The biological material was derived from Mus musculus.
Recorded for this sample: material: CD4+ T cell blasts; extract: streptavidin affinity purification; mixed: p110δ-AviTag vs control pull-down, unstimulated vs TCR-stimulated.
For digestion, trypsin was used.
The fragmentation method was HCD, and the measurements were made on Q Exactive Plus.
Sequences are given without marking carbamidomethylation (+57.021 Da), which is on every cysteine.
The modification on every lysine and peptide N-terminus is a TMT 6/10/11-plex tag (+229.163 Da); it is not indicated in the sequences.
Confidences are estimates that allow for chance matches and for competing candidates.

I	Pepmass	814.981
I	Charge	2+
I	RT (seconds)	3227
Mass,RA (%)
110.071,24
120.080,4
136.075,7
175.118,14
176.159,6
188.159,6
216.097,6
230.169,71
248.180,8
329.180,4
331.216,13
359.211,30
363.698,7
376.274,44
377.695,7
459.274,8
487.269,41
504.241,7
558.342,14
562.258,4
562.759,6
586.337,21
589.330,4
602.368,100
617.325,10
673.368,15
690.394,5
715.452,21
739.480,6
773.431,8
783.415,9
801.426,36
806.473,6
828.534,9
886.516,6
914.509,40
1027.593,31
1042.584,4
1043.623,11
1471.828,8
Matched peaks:
376.274  y1 +K
602.368  y3 +PE
715.452  y4 +L
828.534  y5 +L
1043.623  y7 +SQ
359.211  b1 +E
487.269  b2 +Q
586.337  b3 +V
673.368  b4 +S
801.426  b5 +Q
914.509  b6 +L
1027.593  b7 +L
783.415  b5-H2O
331.216  a1
459.274  a2
558.342  a3
773.431  a5
886.516  a6
806.473  parent-NH3++
216.097  int SQ
329.180  int SQL
230.169  cleaved tag
Shortlist:
- EQVSQLLPEK: secure
Bonds covered: 8 of 9
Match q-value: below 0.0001
Protein match: Deoxynucleoside triphosphate triphosphohydrolase SAMHD1 (Samhd1, Q60710)
Position in protein: 577-586
Measured neutral mass: 1627.947 Da